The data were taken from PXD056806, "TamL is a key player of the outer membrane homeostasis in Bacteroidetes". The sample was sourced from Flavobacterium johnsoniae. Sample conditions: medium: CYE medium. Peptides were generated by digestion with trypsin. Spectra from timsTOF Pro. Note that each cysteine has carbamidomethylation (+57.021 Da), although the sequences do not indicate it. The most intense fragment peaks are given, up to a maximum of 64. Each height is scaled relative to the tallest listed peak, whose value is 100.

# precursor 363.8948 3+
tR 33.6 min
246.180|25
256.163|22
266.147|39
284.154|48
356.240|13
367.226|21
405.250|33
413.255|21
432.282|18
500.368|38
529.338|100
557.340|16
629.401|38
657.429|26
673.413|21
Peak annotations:
- 246.18: y2
- 256.16: y5-18(2+)
- 432.28: y4
- 529.34: y5
- 657.43: y6
Leading candidate: TAFIKPSVVK - 0.90
Chemical formula: C52H88N12O13; Monoisotopic mass: 1088.6594 Da; Mass error: +2.9 ppm; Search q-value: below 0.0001; Organism: Flavobacterium johnsoniae; Measured neutral mass: 1088.663 Da